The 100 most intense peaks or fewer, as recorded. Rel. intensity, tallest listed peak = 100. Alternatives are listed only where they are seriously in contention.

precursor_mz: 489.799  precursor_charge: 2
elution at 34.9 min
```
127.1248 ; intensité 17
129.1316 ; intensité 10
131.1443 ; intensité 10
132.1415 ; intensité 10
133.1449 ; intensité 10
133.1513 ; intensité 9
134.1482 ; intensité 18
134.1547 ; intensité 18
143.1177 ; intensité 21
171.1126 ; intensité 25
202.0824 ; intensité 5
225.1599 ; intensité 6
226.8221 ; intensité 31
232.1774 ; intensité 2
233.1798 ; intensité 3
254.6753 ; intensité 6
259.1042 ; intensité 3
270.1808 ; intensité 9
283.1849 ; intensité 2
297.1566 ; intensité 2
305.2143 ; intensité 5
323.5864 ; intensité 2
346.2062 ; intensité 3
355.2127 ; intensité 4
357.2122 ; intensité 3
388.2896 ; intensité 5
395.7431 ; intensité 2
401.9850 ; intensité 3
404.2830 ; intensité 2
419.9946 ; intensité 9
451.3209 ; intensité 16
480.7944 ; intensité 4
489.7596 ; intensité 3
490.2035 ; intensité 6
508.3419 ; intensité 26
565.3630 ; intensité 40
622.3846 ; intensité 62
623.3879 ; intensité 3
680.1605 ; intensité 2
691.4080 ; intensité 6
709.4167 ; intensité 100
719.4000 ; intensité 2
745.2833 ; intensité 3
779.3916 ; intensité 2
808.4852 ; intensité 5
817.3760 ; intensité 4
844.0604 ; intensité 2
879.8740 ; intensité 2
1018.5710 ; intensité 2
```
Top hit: GLVSGGGK(+304.21)
Conf.: 0.99
Modified residues: a TMTpro tag on K8; Elemental formula: C36[13C]7H76N10[15N]2O13; Theoretical neutral mass: 977.5830 Da; Precursor neutral mass: 977.583 Da; Stretches of unproven order: G1-L2
Ion assignments: reporter ion at 127.12, reporter ion at 129.13, reporter ion at 131.14, reporter ion at 132.14, reporter ion at 133.14, reporter ion at 133.15, reporter ion at 134.15, reporter ion at 134.15, a2 at 143.12, b2 at 171.11, internal SGG at 202.08, internal SGGG at 259.10, b3 at 270.18, cleaved tag at 305.21, y5-H2O^2+ at 346.21, y5^2+ at 355.21, b4 at 357.21, y6-H2O^2+ at 395.74, y1 at 451.32, prec-H2O^2+ at 480.79, y2 at 508.34, y3 at 565.36, y4 at 622.38, y4 iso1 at 623.39, y5-H2O at 691.41, y5 at 709.42, y6 at 808.49

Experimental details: Enzyme: trypsin. Note that the instrument was Orbitrap Fusion Lumos.